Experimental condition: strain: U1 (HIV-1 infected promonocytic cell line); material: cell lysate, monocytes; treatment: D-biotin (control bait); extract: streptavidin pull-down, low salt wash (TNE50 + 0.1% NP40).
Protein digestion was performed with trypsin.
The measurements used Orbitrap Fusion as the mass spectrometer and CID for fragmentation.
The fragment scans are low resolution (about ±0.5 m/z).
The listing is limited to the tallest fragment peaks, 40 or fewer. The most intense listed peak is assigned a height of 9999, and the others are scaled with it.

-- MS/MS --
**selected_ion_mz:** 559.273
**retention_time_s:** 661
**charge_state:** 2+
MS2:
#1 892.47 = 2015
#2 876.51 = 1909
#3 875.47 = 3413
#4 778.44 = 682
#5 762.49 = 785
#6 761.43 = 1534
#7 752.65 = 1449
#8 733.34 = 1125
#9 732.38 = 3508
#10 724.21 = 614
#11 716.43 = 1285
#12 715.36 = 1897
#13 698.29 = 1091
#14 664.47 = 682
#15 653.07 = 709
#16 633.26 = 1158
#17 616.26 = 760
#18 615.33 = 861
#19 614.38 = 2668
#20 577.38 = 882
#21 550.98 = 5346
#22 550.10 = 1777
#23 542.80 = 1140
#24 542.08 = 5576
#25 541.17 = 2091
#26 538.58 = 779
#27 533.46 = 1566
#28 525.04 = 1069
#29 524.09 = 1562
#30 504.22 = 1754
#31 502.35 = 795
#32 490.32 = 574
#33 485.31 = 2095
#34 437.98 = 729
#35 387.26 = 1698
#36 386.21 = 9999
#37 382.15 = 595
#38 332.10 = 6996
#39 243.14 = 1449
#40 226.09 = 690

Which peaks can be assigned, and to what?
386.21 y3 +PNR, 485.31 y4 +V, 614.38 y5 +E, 761.43 y6 +F, 875.47 y7 +N, 502.35 y8++ +Q, 243.14 b2 +NQ, 504.22 b4 +NF, 633.26 b5 +E, 732.38 b6 +V, 226.09 b2-NH3, 715.36 b6-NH3, 550.10 parent-H2O++, 387.26 y3 M+1, 733.34 b6 M+1, 762.49 y6 M+1, 876.51 y7 M+1

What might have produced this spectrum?
- NQNFEVPNR, probability 0.99

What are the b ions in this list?
b2, b4, b5 and b6.

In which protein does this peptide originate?
Myeloid cell nuclear differentiation antigen (MNDA, P41218), residues 290 to 298.